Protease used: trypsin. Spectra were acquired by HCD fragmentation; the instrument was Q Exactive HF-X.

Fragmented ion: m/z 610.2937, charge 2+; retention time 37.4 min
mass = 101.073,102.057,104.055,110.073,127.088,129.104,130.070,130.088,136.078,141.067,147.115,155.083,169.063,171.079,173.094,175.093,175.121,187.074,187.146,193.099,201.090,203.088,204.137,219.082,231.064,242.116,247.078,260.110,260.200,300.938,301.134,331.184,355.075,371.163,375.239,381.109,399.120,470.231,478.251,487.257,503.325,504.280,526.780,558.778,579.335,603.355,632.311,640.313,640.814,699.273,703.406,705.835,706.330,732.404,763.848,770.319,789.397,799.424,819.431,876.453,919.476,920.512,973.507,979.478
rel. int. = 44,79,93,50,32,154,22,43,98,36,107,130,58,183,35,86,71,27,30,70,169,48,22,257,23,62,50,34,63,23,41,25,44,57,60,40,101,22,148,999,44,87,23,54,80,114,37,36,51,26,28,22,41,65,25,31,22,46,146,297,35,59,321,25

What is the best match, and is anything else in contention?
DMPGSEVETVR (0.99)

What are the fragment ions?
175.12,y(1)
375.24,y(3)
504.28,y(4)
603.36,y(5)
732.40,y(6)
819.43,y(7)
876.45,y(8)
973.51,y(9)
487.26,y(9) 2+
247.08,b(2)
478.25,y(9)-H2O 2+
219.08,a(2)
127.09,internal-PG-CO
155.08,internal-PG
242.12,internal-PGS
371.16,internal-PGSE
470.23,internal-PGSEV
102.06,immonium E
104.06,immonium M

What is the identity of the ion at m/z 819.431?
The peak at m/z 819.431 belongs to y(7), i.e. the last 7 residues (SEVETVR), charge 1+.

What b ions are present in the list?
b2.

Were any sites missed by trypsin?
No missed cleavages.